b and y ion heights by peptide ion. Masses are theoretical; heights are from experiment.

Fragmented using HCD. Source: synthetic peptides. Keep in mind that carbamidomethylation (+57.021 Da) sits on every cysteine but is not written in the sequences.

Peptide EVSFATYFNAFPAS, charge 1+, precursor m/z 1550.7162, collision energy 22
picco 274.140: 87 [y(3)], picco 421.208: 51 [y(4)]
picco 606.288: 38 [y(6)], picco 635.304: 36 [b(6)]
picco 753.357: 149 [y(7)], picco 798.367: 119 [b(7)]
picco 916.420: 56 [y(8)], picco 945.435: 176 [b(8)]
picco 1017.468: 30 [y(9)], picco 1059.478: 119 [b(9)]
picco 1088.505: 24 [y(10)], picco 1130.515: 753 [b(10)]
picco 1235.573: 19 [y(11)], picco 1277.584: 999 [b(11)]
picco 1322.605: 21 [y(12)], picco 1374.636: 14 [b(12)]
picco 1445.674: 45 [b(13)]

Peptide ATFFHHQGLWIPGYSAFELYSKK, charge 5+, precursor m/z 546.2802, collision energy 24
picco 147.113: 23 [y(1)], picco 173.092: 17 [b(2)]
picco 263.155: 7 [y(4)^2], picco 275.208: 10 [y(2)]
picco 319.697: 17 [y(5)^2], picco 320.160: 4 [b(3)]
picco 358.194: 7 [y(9)^3], picco 362.240: 31 [y(3)]
picco 409.202: 48 [b(10)^3], picco 412.548: 5 [y(10)^3]
picco 431.556: 8 [y(11)^3], picco 457.753: 31 [y(7)^2]
picco 463.717: 30 [b(8)^2], picco 463.906: 638 [y(12)^3]
picco 467.229: 4 [b(4)], picco 493.271: 24 [y(8)^2]
picco 501.601: 6 [y(13)^3], picco 520.259: 218 [b(9)^2]
picco 525.303: 67 [y(4)], picco 536.787: 75 [y(9)^2]
picco 601.322: 6 [y(15)^3], picco 604.288: 37 [b(5)]
picco 605.298: 32 [b(16)^3], picco 613.299: 655 [b(10)^2]
picco 618.319: 67 [y(10)^2], picco 620.329: 10 [y(16)^3]
picco 638.387: 53 [y(5)], picco 646.830: 174 [y(11)^2]
picco 669.841: 221 [b(11)^2], picco 695.356: 999 [y(12)^2]
picco 741.347: 10 [b(6)], picco 746.878: 30 [b(13)^2]
picco 767.430: 30 [y(6)], picco 914.498: 33 [y(7)]
picco 985.535: 19 [y(8)], picco 1039.511: 58 [b(9)]
picco 1072.567: 28 [y(9)], picco 1225.590: 14 [b(10)]
picco 1292.652: 7 [y(11)]

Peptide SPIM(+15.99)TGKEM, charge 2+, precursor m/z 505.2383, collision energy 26
picco 150.058: 999 [y(1)], picco 185.092: 234 [b(2)]
picco 279.101: 175 [y(2)], picco 298.176: 157 [b(3)]
picco 366.191: 27 [b(7)^2], picco 407.196: 50 [y(3)]
picco 413.196: 265 [y(7)^2], picco 430.713: 415 [b(8)^2]
picco 445.212: 212 [b(4)], picco 461.722: 728 [y(8)^2]
picco 464.217: 137 [y(4)], picco 546.259: 81 [b(5)]
picco 565.265: 322 [y(5)], picco 603.281: 50 [b(6)]
picco 712.300: 566 [y(6)], picco 731.376: 397 [b(7)]
picco 825.384: 296 [y(7)], picco 860.418: 577 [b(8)]
picco 922.437: 30 [y(8)]

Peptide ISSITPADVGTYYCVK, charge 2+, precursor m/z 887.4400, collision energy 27
picco 147.113: 18 [y(1)], picco 201.123: 74 [b(2)]
picco 246.181: 13 [y(2)], picco 288.155: 98 [b(3)]
picco 401.239: 38 [b(4)], picco 406.212: 51 [y(3)]
picco 502.287: 131 [b(5)], picco 569.275: 61 [y(4)]
picco 599.340: 4 [b(6)], picco 636.800: 253 [y(11)^2]
picco 670.377: 8 [b(7)], picco 687.324: 178 [y(12)^2]
picco 732.339: 40 [y(5)], picco 785.404: 12 [b(8)]
picco 787.382: 16 [y(14)^2], picco 830.898: 5 [y(15)^2]
picco 833.386: 24 [y(6)], picco 884.472: 10 [b(9)]
picco 890.408: 188 [y(7)], picco 989.476: 89 [y(8)]
picco 1104.503: 69 [y(9)], picco 1175.540: 45 [y(10)]
picco 1272.593: 999 [y(11)], picco 1373.641: 261 [y(12)]
picco 1486.725: 16 [y(13)], picco 1573.757: 18 [y(14)]

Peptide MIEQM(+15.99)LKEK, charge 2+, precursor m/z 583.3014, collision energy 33
picco 147.113: 999 [y(1)], picco 245.132: 490 [b(2)]
picco 276.155: 200 [y(2)], picco 374.174: 144 [b(3)]
picco 404.250: 293 [y(3)], picco 461.239: 241 [y(7)^2]
picco 502.233: 73 [b(4)], picco 517.334: 73 [y(4)]
picco 517.781: 398 [y(8)^2], picco 664.370: 186 [y(5)]
picco 792.428: 245 [y(6)], picco 890.447: 123 [b(7)]
picco 921.471: 975 [y(7)], picco 1034.555: 128 [y(8)]

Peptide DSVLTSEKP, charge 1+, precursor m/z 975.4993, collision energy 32
picco 116.071: 34 [y(1)], picco 203.066: 95 [b(2)]
picco 244.166: 548 [y(2)], picco 302.135: 999 [b(3)]
picco 373.208: 79 [y(3)], picco 415.219: 666 [b(4)]
picco 460.240: 243 [y(4)], picco 516.266: 427 [b(5)]
picco 561.288: 234 [y(5)], picco 603.298: 67 [b(6)]
picco 674.372: 100 [y(6)], picco 732.341: 92 [b(7)]
picco 860.472: 113 [y(8)]